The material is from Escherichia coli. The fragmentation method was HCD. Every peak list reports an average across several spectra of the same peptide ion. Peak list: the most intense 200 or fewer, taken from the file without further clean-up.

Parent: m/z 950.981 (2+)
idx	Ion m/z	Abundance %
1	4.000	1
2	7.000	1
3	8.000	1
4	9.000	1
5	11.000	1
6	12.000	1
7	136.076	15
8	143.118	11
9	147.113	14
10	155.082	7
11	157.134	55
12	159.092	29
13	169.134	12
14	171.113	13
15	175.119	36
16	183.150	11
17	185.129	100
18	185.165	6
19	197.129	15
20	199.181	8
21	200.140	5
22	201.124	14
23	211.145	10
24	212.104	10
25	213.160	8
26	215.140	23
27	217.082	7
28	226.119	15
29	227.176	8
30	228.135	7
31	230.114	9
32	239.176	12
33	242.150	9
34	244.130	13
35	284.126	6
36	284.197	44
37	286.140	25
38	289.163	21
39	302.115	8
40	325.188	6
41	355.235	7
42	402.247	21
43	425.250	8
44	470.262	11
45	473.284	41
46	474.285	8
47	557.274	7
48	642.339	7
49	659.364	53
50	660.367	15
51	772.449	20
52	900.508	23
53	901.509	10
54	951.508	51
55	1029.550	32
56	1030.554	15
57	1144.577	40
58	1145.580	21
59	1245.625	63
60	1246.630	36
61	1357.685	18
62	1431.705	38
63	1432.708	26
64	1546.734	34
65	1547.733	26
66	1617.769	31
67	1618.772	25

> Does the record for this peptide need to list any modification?
No, nothing to report.

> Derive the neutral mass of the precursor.
Evaluating 2 × (m/z − 1.00728) gives 1899.947 Da.

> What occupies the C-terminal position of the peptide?
R (arginine).

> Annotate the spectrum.
143.118 internal VA-CO, 157.134 a(2), 159.092 imm. W, 171.113 internal VA, 175.119 y(1), 185.129 b(2), 185.165 internal LV-CO, 200.140 internal LN-CO, 213.160 internal LV, 217.082 internal TD, 228.135 internal LN, 242.150 internal QI, 284.197 b(3), 286.140 internal VAD, 289.163 y(2), 302.115 internal DW, 355.235 b(4), 402.247 y(3), 470.262 b(5), 473.284 y(4), 474.285 y(4) M+1, 557.274 internal EQIW, 642.339 y(5)-NH3, 659.364 y(5), 660.367 y(5) M+1, 772.449 y(6), 900.508 y(7), 901.509 y(7) M+1, 1029.550 y(8), 1030.554 y(8) M+1, 1144.577 y(9), 1145.580 y(9) M+1, 1245.625 y(10), 1246.630 y(10) M+1, 1431.705 y(11), 1432.708 y(11) M+1, 1546.734 y(12), 1547.733 y(12) M+1, 1617.769 y(13), 1618.772 y(13) M+1

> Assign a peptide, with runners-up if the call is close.
ALVADWTDEQIWALNR (99%)

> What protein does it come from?
Pyruvate dehydrogenase E1 component (aceE, P0AFG8), residues 347 to 362.

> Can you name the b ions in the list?
b2, b3, b4 and b5.

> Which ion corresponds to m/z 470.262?
m/z 470.262: b(5), the first 5 residues (ALVAD), charge 1+.